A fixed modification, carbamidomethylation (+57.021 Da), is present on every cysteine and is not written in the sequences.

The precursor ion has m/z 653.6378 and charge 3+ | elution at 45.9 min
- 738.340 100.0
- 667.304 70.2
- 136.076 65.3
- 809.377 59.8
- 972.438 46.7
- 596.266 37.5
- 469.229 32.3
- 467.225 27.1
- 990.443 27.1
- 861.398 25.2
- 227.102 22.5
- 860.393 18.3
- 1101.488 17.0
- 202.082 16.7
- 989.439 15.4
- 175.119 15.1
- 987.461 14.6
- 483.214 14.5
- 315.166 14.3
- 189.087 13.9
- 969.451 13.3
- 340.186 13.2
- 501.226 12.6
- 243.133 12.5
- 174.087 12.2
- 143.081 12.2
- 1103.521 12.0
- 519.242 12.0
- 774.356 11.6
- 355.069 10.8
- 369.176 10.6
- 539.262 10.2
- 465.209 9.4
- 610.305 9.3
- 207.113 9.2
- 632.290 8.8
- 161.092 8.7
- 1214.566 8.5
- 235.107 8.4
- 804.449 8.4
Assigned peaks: y6 = 738.34; y5 = 667.30; Y immonium = 136.08; y7 = 809.38; y8 = 972.44; y4 = 596.27; int PELE = 469.23; y3 = 467.23; int PE = 227.10; y9 = 1101.49; y1 = 175.12; b10 = 987.46; b2 = 189.09; b10-H2O = 969.45; int PEL = 340.19; b6-H2O = 501.23; int EL = 243.13; int AA = 143.08; b6 = 519.24; int YA-CO = 207.11; int PELEY = 632.29; a2 = 161.09; y10 = 1214.57; int YA = 235.11
Peptide: STGSSVPELEYAAAEYER [confident, 99%]
PTMs: none; Molecular formula: C84H127N21O33; Calculated mass: 1957.8905 Da; Bond coverage: 11 of 17; Source protein: Nephrocystin-3 (NPHP3, Q7Z494); Location: 76-93

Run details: The sample originates from Homo sapiens. Cleavage enzyme: trypsin. Fragmented using HCD.